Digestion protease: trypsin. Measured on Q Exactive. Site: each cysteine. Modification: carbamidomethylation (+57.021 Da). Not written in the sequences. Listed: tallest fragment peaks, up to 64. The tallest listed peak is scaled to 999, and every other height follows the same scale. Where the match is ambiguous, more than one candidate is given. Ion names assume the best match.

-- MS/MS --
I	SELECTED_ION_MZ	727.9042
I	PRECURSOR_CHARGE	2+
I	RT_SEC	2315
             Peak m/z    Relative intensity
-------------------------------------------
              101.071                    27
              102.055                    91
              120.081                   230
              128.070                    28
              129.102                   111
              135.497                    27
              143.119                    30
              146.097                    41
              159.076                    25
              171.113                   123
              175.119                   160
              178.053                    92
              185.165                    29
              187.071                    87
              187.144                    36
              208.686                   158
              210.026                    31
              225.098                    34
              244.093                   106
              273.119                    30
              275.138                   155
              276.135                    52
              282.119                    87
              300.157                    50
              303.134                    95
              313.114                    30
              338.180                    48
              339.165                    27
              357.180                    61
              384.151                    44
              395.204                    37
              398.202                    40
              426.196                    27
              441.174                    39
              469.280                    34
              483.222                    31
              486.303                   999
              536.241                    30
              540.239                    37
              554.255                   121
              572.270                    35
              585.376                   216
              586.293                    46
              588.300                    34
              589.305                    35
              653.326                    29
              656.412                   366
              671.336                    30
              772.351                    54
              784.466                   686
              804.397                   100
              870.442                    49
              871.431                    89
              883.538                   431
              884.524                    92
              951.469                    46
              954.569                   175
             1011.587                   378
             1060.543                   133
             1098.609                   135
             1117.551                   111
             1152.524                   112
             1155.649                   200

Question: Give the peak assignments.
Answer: 101.071 = Q immonium | 102.055 = E immonium | 143.119 = a(2) | 159.076 = GE-CO internal | 171.113 = b(2) | 175.119 = y(1) | 187.071 = GE internal | 244.093 = GEG internal | 273.119 = GSGA internal | 300.157 = b(3) | 339.165 = b(4)-H2O | 357.180 = b(4) | 426.196 = b(5)-H2O | 469.280 = y(4)-NH3 | 483.222 = b(6)-H2O | 486.303 = y(4) | 554.255 = b(7)-H2O | 572.270 = b(7) | 585.376 = y(5) | 653.326 = b(8)-H2O | 656.412 = y(6) | 671.336 = b(8) | 784.466 = y(7) | 870.442 = b(10) | 883.538 = y(8) | 954.569 = y(9) | 1011.587 = y(10) | 1098.609 = y(11) | 1155.649 = y(12)

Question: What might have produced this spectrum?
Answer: LGEGSGAVQAVPTLR
Estimated confidence: 99%
Competing matches: none close

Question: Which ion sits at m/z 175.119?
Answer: Peak m/z 175.119 -> y(1): the last residue (R), charge 1+.

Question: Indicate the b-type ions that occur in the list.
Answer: b2, b3, b4, b7, b8 and b10.

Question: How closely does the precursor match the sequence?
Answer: Since the calculated m/z is 727.9017, the error works out to +3.4 ppm.

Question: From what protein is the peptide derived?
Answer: Nicotinate-nucleotide--dimethylbenzimidazole phosphoribosyltransferase (RAM_36160, A0A9R0UCF0), residues 307 to 321.